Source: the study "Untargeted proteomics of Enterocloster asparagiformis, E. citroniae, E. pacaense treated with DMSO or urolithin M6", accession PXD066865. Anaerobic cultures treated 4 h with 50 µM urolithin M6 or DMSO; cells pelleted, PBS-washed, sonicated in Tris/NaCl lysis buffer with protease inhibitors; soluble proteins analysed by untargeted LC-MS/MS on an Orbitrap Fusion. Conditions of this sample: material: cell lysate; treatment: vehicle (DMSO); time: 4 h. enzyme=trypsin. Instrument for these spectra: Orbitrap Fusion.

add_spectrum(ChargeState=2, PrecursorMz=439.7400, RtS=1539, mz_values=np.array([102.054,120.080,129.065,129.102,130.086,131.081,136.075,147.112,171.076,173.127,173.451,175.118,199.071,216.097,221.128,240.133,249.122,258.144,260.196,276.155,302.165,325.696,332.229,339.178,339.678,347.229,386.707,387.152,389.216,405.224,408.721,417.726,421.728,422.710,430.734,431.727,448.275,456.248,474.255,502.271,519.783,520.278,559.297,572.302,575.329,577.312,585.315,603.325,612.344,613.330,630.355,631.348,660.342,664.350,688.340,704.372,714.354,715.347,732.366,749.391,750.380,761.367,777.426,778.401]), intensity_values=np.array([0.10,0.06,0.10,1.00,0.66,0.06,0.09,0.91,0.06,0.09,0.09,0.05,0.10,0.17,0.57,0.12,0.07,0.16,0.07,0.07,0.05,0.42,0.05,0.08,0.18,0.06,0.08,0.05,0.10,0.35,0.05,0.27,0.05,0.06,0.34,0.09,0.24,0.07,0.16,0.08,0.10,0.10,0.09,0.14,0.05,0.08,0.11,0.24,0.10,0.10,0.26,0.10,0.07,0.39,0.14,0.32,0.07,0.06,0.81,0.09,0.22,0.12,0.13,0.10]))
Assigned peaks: 147.112: y_1 +K | 276.155: y_2 +E | 474.255: y_4 +PT | 630.355: y_5 +R | 777.426: y_6 +F | 389.216: y_6^2+ | 249.122: b_2 +TF | 405.224: b_3 +R | 502.271: b_4 +P | 603.325: b_5 +T | 302.165: b_5^2+ | 732.366: b_6 +E | 129.102: y_1-H2O | 130.086: y_1-NH3 | 258.144: y_2-H2O | 456.248: y_4-H2O | 612.344: y_5-H2O | 613.330: y_5-NH3 | 585.315: b_5-H2O | 714.354: b_6-H2O | 221.128: a_2 | 575.329: a_5 | 704.372: a_6 | 430.734: prec-H2O^2+ | 102.054: imm(E) | 120.080: imm(F)
Ranked matches:
* TFRPTEK - 0.99
Calculated monoisotopic mass: 877.4658 Da; Mass error: -0.4 ppm; Share of listed intensity explained: 61%; Cleavages seen: 6 of 6; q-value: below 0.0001; Precursor neutral mass: 877.465 Da